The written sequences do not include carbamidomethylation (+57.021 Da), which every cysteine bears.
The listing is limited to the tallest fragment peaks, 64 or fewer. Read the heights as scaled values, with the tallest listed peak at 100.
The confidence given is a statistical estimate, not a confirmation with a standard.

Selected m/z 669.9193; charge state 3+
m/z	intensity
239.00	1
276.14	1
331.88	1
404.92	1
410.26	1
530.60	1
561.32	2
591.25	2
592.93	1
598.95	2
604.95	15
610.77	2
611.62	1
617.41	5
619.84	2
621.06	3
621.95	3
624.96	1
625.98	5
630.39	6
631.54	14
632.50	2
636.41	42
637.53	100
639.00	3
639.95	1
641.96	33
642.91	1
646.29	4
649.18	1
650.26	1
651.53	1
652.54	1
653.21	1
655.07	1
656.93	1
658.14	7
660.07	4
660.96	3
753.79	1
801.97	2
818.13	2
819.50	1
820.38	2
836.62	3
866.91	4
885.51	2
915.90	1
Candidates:
  THS[Phospho]REQSSQES[Phospho]GEETR [possible]
  THSREQS[Phospho]SQES[Phospho]GEETR [unlikely]
  THSREQSS[Phospho]QES[Phospho]GEETR [unlikely]
Protein match: Secretogranin-1 (Chgb, P16014)
Location: 227-242
Protein's organism: Mus musculus
Measured neutral mass: 2006.736 Da
Identified fragments, assuming the first:
561.32: b9++
625.98: b10++
636.41: y15+++
637.53: parent-H3PO4+++
818.13: b14-H3PO4++
836.62: y14-H3PO4++
866.91: b14++
885.51: y14++

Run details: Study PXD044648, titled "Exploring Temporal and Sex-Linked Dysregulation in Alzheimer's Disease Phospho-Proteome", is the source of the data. The sample originates from Mus musculus. Proteins were cut into peptides with trypsin. Precursors were fragmented using CID; instrument: LTQ Orbitrap Elite. Expect fragment mass errors of up to 0.5 m/z.